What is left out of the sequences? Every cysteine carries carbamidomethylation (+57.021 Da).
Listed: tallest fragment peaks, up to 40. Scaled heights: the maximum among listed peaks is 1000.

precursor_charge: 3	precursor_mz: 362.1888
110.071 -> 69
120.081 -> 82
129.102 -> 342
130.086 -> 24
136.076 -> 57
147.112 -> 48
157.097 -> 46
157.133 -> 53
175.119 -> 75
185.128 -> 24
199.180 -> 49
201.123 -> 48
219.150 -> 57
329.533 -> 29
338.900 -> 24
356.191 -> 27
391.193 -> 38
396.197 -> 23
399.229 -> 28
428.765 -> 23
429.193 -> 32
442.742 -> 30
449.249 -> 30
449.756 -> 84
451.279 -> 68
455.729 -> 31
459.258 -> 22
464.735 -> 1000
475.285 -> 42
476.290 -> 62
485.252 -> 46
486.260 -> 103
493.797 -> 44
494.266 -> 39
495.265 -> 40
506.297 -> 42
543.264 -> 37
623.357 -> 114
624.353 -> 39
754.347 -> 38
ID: GVYRFATDR (75%) or other (25%)
Assignments:
mz,ion
120.08,Imm-F
129.10,a2
136.08,Imm-Y
157.10,b2
175.12,y1
391.19,y3
464.74,y7²⁺

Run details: Sample details: run type: standard. Fragmented using HCD. Origin: chemical peptide synthesis.